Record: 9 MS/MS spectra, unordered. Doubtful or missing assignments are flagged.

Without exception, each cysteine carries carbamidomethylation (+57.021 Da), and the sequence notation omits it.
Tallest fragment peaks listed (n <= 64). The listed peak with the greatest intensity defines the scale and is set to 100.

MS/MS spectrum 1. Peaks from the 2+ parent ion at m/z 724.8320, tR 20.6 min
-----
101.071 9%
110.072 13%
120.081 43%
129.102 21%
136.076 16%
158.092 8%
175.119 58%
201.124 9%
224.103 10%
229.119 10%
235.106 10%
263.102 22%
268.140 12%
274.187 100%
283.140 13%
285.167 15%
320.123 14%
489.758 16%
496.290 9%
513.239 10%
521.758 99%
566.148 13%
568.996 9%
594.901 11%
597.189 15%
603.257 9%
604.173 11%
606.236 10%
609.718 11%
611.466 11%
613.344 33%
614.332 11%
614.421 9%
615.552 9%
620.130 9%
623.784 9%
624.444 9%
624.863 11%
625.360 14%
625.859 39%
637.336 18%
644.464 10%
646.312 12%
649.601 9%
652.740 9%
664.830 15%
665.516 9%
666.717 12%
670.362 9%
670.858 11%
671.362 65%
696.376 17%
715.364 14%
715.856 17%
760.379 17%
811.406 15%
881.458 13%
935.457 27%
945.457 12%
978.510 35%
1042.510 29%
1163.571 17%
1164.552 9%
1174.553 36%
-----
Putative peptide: FDGSPGQM[Oxidation]GGGGPLR
Match confidence: high
Alternatives: -
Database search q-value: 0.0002
Fragment assignments:
m/z 101.071: Q immonium
m/z 120.081: F immonium
m/z 158.092: y1-NH3
m/z 175.119: y1
m/z 235.106: a2
m/z 263.102: b2
m/z 283.140: int PGQ
m/z 320.123: b3
m/z 489.758: y11-CH4SO++
m/z 521.758: y11++
m/z 613.344: y7
m/z 696.376: y8-CH4SO
m/z 760.379: y8
m/z 881.458: y10-CH4SO
m/z 945.457: y10
m/z 978.510: y11-CH4SO
m/z 1042.510: y11

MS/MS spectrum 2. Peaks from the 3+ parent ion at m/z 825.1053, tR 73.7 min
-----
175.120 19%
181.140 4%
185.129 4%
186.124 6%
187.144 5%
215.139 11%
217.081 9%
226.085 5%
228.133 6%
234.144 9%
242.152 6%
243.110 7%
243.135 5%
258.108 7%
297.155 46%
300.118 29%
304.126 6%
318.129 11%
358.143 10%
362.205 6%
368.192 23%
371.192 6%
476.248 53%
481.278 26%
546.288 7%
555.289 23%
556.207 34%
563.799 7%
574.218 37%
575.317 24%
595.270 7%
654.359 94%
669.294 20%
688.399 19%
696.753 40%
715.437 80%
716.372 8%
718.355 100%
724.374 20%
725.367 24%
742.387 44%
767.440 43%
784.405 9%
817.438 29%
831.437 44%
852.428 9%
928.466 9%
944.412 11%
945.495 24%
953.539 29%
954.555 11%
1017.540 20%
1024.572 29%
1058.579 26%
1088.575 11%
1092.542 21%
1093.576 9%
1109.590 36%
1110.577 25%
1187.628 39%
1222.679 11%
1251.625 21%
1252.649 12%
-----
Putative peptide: QNWSLLPAQAIYASVLPGELM[Oxidation]R
Match confidence: fairly high
Alternatives: -
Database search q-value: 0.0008
Fragment assignments:
m/z 175.120: y1
m/z 226.085: b2-NH3
m/z 243.110: b2
m/z 297.155: int PAQ
m/z 368.192: int PAQA
m/z 476.248: int QAIY
m/z 481.278: int PAQAI
m/z 654.359: y6-CH4SO
m/z 718.355: y6
m/z 724.374: b6-H2O
m/z 725.367: b6-NH3
m/z 742.387: b6
m/z 767.440: y7-CH4SO
m/z 831.437: y7
m/z 953.539: y9-CH4SO
m/z 1017.540: y9
m/z 1024.572: y10-CH4SO
m/z 1088.575: y10
m/z 1092.542: b10-NH3
m/z 1109.590: b10
m/z 1222.679: b11
m/z 1251.625: y11

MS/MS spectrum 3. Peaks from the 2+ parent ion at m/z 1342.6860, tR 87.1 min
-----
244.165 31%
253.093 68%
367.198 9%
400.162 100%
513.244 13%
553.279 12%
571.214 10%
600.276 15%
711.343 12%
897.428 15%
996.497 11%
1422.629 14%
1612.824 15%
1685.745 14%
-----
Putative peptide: DHFISPSAFGEILYNNFLFDIPK
Match confidence: low
Alternatives: -
Fragment assignments:
m/z 244.165: y2
m/z 253.093: b2
m/z 400.162: b3
m/z 513.244: b4
m/z 600.276: b5

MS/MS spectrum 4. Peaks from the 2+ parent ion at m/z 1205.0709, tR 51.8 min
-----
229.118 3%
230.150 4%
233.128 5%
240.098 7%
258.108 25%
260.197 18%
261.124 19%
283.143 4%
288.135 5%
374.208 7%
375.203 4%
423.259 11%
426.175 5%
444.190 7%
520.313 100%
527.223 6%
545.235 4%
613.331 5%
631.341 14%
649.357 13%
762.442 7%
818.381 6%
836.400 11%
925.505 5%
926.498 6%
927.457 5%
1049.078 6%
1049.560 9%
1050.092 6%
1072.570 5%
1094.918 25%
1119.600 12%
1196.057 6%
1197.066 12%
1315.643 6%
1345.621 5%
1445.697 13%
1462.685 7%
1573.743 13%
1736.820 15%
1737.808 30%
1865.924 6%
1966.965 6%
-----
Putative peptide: EQWTKYEEENFYLEPYLK
Match confidence: high
Alternatives: -
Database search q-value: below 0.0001
Fragment assignments:
m/z 230.150: int TK
m/z 233.128: int PY-CO
m/z 240.098: b2-H2O
m/z 258.108: b2
m/z 260.197: y2
m/z 261.124: int PY
m/z 288.135: int WT
m/z 374.208: int PYL
m/z 423.259: y3
m/z 426.175: b3-H2O
m/z 444.190: b3
m/z 520.313: y4
m/z 527.223: b4-H2O
m/z 545.235: b4
m/z 631.341: y5-H2O
m/z 649.357: y5
m/z 762.442: y6
m/z 818.381: b6-H2O
m/z 836.400: b6
m/z 925.505: y7
m/z 1072.570: y8
m/z 1196.057: prec-H2O++
m/z 1315.643: y10
m/z 1573.743: y12
m/z 1736.820: y13
m/z 1737.808: y13 13C

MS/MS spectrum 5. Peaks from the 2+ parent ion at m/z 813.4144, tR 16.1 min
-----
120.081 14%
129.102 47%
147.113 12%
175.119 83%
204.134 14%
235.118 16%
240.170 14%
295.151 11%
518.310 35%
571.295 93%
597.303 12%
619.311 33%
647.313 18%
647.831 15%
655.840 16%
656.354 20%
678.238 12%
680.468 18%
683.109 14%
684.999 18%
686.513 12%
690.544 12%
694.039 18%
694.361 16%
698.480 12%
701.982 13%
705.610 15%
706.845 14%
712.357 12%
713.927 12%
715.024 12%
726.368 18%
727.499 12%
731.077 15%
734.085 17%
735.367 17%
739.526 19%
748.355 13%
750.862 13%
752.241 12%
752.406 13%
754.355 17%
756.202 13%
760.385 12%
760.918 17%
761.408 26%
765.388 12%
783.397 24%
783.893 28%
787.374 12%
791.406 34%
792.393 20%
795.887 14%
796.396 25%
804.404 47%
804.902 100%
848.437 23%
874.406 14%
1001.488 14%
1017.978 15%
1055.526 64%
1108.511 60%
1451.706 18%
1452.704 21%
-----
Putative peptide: LTFRPHSTDSATHR
Match confidence: fairly high
Alternatives: -
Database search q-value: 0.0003
Fragment assignments:
m/z 120.081: F immonium
m/z 175.119: y1
m/z 235.118: int PH
m/z 295.151: y2-NH3
m/z 518.310: b4
m/z 571.295: y5
m/z 726.368: b13++
m/z 748.355: y13-NH3++
m/z 787.374: y7
m/z 804.404: prec-H2O++
m/z 804.902: prec-NH3++
m/z 874.406: y8
m/z 1055.526: b9
m/z 1108.511: y10
m/z 1451.706: b13
m/z 1452.704: b13 13C

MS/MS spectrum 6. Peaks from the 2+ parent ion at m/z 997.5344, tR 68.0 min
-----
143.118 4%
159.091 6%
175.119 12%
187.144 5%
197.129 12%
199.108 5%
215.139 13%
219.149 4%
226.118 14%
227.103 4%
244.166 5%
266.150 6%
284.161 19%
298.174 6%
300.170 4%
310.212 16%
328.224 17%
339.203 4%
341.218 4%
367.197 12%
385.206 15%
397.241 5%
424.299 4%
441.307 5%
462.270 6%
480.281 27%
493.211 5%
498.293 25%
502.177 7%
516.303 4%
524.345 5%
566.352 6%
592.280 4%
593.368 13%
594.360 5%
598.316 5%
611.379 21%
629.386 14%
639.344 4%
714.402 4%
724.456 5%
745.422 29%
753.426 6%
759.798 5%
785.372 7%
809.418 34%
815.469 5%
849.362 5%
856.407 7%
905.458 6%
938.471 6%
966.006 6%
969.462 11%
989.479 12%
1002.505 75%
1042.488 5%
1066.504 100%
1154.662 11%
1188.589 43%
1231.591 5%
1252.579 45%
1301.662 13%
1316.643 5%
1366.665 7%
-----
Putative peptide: LSTLTLLWPCPM[Oxidation]TFVAK
Match confidence: fairly high
Alternatives: LTSLTLLWPCPM[Oxidation]TFVAK [very low]
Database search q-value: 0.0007
Fragment assignments, assuming the first:
m/z 159.091: W immonium
m/z 284.161: b3-H2O
m/z 310.212: int LTL-H2O
m/z 328.224: int LTL
m/z 397.241: b4-H2O
m/z 441.307: int LTLL
m/z 493.211: int PM[Oxidation]TF
m/z 498.293: b5-H2O
m/z 502.177: int PCPM[Oxidation]
m/z 516.303: b5
m/z 592.280: int PM[Oxidation]TFV
m/z 611.379: b6-H2O
m/z 629.386: b6
m/z 724.456: b7-H2O
m/z 745.422: y7-CH4SO
m/z 809.418: y7
m/z 905.458: y8-CH4SO
m/z 969.462: y8
m/z 1002.505: y9-CH4SO
m/z 1066.504: y9
m/z 1188.589: y10-CH4SO
m/z 1252.579: y10
m/z 1301.662: y11-CH4SO

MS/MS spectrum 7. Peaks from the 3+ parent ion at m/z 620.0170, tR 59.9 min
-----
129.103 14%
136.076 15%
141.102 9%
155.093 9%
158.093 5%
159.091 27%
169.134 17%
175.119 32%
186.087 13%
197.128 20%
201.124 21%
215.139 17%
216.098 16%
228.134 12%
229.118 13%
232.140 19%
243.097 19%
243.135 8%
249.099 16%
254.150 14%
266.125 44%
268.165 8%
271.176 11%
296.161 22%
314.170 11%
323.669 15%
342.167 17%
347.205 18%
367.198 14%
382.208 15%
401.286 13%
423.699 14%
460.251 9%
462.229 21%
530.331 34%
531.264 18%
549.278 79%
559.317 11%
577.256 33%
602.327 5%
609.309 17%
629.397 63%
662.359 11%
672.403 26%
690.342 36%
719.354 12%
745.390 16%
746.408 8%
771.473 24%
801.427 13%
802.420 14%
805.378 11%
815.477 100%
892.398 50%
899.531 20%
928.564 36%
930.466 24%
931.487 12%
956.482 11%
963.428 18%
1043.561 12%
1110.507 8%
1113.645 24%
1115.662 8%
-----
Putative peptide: HQPSVPVGQLWVELLR
Match confidence: high
Alternatives: -
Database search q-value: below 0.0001
Fragment assignments:
m/z 158.093: y1-NH3
m/z 159.091: W immonium
m/z 169.134: int VP-CO
m/z 175.119: y1
m/z 186.087: int GQ
m/z 197.128: int VP
m/z 201.124: int VE-CO
m/z 215.139: int EL-CO
m/z 229.118: int VE
m/z 243.135: int EL
m/z 249.099: b2-NH3
m/z 254.150: int PVG
m/z 266.125: b2
m/z 271.176: y2-NH3
m/z 323.669: b6++
m/z 382.208: int PVGQ
m/z 401.286: y3
m/z 530.331: y4
m/z 531.264: b5-H2O
m/z 549.278: b5
m/z 629.397: y5
m/z 802.420: b8
m/z 815.477: y6
m/z 928.564: y7
m/z 1043.561: b10
m/z 1113.645: y9

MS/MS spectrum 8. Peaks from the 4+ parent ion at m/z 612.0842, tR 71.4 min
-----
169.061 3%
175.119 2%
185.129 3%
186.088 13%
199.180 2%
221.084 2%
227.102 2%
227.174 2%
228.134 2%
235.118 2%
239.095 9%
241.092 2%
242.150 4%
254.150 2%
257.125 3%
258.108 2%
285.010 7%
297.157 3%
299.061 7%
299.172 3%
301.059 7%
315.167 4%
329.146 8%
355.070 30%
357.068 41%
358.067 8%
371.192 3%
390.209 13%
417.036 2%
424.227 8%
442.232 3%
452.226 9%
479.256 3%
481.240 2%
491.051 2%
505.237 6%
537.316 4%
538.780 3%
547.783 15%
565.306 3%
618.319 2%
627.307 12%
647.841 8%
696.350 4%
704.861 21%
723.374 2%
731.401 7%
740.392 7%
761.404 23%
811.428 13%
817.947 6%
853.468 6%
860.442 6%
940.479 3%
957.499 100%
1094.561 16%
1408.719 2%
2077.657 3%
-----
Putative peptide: GQIQEAIALINSLHPELLDTNR
Match confidence: high
Alternatives: -
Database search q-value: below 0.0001
Fragment assignments:
m/z 169.061: b2-NH3
m/z 175.119: y1
m/z 185.129: int AI
m/z 186.088: b2
m/z 199.180: int LI-CO
m/z 227.102: int PE
m/z 227.174: int LI
m/z 228.134: int IN
m/z 235.118: int HP
m/z 242.150: int QI
m/z 258.108: int QE
m/z 297.157: int INS-H2O
m/z 299.172: b3
m/z 315.167: int INS
m/z 329.146: int QEA
m/z 371.192: int IQE
m/z 390.209: y3
m/z 442.232: int IQEA
m/z 452.226: int NSLH
m/z 479.256: y8++
m/z 505.237: y4
m/z 538.780: y9-H2O++
m/z 547.783: y9++
m/z 618.319: y5
m/z 627.307: b6
m/z 647.841: y11++
m/z 696.350: y12-NH3++
m/z 704.861: y12++
m/z 723.374: b7-NH3
m/z 731.401: y6
m/z 740.392: b7
m/z 761.404: y13++
m/z 811.428: b8
m/z 817.947: y14++
m/z 853.468: y15++
m/z 860.442: y7
m/z 940.479: y8-NH3
m/z 957.499: y8
m/z 1094.561: y9
m/z 1408.719: y12

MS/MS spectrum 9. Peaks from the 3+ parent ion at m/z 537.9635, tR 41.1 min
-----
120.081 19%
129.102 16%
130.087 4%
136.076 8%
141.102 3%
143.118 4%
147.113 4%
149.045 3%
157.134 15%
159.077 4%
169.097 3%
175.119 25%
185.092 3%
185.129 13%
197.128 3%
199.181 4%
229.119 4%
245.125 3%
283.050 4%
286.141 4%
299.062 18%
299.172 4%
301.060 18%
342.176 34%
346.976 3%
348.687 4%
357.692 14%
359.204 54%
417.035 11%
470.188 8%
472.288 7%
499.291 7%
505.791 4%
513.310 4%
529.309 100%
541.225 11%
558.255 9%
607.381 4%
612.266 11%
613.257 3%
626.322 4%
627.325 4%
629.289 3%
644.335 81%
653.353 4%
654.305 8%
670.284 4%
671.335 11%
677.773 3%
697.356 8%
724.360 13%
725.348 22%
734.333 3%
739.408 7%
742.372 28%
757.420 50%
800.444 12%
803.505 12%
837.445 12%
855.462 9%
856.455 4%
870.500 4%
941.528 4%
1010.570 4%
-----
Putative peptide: QDKDAIAILDGIPSR
Match confidence: high
Alternatives: -
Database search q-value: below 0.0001
Fragment assignments:
m/z 157.134: int AI-CO
m/z 175.119: y1
m/z 185.092: int PS
m/z 185.129: int AI
m/z 229.119: int LD
m/z 245.125: y2-NH3
m/z 286.141: int LDG
m/z 342.176: y3-NH3
m/z 359.204: y3
m/z 470.188: b4-NH3
m/z 472.288: y4
m/z 529.309: y5
m/z 541.225: b5-NH3
m/z 558.255: b5
m/z 626.322: y6-H2O
m/z 644.335: y6
m/z 654.305: b6-NH3
m/z 671.335: b6
m/z 724.360: b7-H2O
m/z 725.348: b7-NH3
m/z 739.408: y7-H2O
m/z 742.372: b7
m/z 757.420: y7
m/z 837.445: b8-H2O
m/z 855.462: b8
m/z 870.500: y8

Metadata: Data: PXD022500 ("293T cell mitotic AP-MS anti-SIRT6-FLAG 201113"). Origin (species): Homo sapiens. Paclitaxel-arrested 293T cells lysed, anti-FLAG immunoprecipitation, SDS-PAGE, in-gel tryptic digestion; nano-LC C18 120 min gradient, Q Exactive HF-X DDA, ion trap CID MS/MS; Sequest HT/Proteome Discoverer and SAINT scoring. Experimental condition: strain: HEK293T; material: cells; treatment: paclitaxel (mitotic arrest); time: mitosis; medium: DMEM with 10% fetal bovine serum; extract: anti-FLAG immunoprecipitation, in-gel digest. Protein cleavage by trypsin. Dissociation method: HCD.